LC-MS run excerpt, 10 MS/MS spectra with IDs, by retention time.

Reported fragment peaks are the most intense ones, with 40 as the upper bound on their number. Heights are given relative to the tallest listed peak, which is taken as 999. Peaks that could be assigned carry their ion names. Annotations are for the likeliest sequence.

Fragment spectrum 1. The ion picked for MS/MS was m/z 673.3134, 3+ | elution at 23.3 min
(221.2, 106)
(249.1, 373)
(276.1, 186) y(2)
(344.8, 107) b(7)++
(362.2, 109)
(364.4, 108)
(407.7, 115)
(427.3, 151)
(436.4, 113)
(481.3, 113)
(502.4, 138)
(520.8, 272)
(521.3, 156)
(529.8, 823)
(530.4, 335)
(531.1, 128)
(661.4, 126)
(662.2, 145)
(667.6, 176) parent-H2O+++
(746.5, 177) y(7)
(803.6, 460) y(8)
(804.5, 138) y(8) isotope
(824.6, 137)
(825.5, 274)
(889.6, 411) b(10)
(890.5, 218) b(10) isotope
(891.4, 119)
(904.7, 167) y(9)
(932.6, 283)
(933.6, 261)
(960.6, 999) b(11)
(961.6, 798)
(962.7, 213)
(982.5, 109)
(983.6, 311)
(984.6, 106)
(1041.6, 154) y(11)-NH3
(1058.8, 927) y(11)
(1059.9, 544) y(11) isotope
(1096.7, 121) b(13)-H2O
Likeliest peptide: RQDGSGSGSGAPGTGGGNLETR, strong
Modified residues: none | Mass error: -1.3 ppm | Intensity explained: 45%

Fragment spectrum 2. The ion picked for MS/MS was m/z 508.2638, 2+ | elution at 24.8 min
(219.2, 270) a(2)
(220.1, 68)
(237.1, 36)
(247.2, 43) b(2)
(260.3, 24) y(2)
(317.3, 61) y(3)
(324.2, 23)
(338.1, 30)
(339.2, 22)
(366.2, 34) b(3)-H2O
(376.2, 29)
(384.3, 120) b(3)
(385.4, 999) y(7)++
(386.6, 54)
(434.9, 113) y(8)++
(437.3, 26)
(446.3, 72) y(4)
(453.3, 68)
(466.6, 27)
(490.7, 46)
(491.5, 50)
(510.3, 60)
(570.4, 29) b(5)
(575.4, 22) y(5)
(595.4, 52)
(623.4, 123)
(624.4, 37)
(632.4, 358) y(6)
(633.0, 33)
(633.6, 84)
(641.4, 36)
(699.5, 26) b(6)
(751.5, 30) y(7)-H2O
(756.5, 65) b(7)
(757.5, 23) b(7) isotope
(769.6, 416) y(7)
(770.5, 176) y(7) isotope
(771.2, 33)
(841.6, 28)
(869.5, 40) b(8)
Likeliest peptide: FVHGEEGLK, very strong
Modified residues: none | Mass error: -0.4 ppm | Intensity explained: 75%

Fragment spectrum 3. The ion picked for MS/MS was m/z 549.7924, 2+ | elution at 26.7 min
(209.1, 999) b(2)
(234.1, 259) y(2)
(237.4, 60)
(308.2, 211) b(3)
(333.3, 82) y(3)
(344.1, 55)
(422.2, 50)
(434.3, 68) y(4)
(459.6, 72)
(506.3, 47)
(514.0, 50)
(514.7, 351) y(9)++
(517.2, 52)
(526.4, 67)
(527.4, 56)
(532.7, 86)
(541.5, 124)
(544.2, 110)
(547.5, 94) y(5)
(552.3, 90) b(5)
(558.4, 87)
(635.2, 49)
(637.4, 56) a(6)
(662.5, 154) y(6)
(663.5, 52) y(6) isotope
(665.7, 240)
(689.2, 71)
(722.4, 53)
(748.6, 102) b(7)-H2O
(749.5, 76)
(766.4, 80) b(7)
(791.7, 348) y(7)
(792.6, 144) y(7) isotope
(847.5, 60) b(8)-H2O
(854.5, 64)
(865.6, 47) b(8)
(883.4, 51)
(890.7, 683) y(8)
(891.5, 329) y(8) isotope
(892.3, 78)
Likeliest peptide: AHVEDITVSK, very strong
Modified residues: none | Mass error: -1.3 ppm | Intensity explained: 72%

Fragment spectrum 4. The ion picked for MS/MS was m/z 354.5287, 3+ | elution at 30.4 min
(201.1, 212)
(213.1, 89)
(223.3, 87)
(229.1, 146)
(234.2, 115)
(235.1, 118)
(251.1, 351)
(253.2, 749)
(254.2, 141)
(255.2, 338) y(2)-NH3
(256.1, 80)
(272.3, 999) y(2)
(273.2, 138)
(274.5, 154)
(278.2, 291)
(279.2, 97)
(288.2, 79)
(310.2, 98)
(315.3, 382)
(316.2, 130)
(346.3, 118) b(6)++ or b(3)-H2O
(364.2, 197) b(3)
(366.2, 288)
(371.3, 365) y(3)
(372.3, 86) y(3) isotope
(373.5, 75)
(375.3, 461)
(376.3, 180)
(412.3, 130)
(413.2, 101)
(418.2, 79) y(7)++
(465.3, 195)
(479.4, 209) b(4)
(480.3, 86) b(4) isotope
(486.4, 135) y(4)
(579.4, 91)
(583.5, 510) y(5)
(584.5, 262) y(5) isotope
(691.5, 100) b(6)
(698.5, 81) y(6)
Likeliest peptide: LLHDPDVPR, very strong
Modified residues: none | Mass error: -2.1 ppm | Intensity explained: 42%

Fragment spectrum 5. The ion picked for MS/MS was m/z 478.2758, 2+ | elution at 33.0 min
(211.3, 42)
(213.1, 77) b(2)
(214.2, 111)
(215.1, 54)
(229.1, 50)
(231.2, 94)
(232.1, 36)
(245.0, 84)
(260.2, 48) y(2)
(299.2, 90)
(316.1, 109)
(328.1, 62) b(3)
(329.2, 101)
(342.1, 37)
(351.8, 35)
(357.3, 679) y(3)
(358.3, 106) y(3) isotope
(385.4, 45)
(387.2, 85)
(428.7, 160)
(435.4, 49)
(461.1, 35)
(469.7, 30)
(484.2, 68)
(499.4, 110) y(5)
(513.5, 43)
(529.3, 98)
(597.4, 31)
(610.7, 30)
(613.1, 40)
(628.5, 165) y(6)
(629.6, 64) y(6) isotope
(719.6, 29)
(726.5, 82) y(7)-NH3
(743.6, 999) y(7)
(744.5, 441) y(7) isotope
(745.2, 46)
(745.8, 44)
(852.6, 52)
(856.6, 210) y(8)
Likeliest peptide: VIDEAAPIK, very strong
Modified residues: none | Mass error: -1.6 ppm | Intensity explained: 64%

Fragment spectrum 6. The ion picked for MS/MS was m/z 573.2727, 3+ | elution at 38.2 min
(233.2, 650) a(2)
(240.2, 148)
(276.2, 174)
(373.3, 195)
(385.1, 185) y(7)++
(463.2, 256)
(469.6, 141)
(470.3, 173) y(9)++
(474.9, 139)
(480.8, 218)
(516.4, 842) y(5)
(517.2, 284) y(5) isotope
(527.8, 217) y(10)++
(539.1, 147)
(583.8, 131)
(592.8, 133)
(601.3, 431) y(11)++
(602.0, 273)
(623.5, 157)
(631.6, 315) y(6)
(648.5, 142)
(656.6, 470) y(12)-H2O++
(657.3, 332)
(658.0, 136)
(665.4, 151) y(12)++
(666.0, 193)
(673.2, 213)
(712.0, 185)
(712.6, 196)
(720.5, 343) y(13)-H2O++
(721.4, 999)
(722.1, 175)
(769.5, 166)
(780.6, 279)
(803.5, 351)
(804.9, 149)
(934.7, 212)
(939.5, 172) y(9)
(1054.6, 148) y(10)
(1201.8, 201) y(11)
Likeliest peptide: IFQQFDGNHDGGLNR, very strong
Modified residues: none | Mass error: -0.3 ppm | Intensity explained: 44%

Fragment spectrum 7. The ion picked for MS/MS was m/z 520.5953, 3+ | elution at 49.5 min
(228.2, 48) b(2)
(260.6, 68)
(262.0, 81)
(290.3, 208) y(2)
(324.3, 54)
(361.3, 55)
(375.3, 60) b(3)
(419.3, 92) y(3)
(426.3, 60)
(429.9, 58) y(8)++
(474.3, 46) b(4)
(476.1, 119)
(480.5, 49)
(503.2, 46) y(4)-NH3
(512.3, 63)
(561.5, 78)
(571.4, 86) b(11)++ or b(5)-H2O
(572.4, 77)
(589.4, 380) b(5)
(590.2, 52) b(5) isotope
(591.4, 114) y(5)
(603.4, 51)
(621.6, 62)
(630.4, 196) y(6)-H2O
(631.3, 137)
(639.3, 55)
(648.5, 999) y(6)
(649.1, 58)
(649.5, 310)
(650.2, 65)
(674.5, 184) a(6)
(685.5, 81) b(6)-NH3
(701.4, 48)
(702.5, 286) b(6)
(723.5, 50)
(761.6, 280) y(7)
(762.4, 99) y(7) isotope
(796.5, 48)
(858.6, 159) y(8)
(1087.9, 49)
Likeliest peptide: INM[+15.9949]VDLPLGATEDR, very strong
Modified residues: oxidation on M3 | Mass error: -1.3 ppm | Intensity explained: 68%

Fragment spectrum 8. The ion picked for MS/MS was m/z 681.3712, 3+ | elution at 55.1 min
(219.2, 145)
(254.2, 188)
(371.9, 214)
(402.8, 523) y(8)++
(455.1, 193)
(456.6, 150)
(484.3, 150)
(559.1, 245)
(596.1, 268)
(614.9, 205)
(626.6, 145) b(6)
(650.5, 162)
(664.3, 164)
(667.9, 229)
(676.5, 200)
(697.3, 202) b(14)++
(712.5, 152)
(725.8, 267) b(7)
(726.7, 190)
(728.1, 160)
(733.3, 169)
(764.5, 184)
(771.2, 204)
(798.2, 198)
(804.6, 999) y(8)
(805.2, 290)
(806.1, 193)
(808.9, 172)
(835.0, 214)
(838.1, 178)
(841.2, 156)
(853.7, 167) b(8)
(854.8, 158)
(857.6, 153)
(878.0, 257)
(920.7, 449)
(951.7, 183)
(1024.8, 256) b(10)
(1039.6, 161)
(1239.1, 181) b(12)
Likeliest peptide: LGRDIAVQGNVDPGVLFGSK, strong
Modified residues: none | Mass error: -1.9 ppm | Intensity explained: 30%

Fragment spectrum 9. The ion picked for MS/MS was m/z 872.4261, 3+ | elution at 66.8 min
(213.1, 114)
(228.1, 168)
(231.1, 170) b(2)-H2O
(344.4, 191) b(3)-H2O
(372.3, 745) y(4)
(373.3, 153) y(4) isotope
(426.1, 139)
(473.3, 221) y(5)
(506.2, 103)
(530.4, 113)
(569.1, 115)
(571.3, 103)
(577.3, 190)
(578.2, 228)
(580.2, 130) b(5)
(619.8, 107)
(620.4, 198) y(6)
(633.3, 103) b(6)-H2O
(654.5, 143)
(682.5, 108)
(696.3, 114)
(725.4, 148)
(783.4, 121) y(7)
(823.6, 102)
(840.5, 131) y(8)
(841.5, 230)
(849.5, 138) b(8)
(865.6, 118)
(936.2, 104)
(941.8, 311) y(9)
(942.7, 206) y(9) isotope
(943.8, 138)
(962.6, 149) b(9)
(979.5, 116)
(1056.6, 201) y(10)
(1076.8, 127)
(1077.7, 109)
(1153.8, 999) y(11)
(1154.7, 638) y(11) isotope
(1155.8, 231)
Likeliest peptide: FTLAM[+15.9949]APTLNLDGTPDTGYFTPGAK, very strong
Modified residues: oxidation on M5 | Mass error: -2.3 ppm | Intensity explained: 60%

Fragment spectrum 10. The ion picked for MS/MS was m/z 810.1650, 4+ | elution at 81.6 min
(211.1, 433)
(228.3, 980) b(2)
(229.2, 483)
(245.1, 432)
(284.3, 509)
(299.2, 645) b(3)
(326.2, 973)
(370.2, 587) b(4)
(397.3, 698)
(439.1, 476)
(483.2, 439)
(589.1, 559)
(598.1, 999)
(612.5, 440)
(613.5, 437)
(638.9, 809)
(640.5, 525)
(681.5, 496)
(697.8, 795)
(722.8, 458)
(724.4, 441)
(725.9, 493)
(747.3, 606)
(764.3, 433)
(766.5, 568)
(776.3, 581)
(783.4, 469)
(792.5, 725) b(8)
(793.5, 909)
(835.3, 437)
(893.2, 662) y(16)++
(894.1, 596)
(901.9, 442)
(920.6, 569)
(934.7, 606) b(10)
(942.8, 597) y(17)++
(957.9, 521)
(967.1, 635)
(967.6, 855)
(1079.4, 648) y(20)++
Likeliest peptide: NIAAPLDPAAFSDAVVQIYHDNAGDLELVAK, strong
Modified residues: none | Mass error: -1.4 ppm | Intensity explained: 23%

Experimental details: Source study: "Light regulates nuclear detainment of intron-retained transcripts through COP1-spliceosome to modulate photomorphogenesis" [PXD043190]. Sample origin: Arabidopsis thaliana. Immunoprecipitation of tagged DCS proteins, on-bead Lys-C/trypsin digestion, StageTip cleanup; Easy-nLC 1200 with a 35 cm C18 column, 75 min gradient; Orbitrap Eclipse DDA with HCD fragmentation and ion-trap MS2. Sample conditions: genotype: DCS4 overexpression (Flag tag); treatment: immunoprecipitation bait DCS4 (Flag tag). Cleaved with trypsin. Peptide fragmentation: HCD. Expect fragment mass errors of up to 0.5 m/z.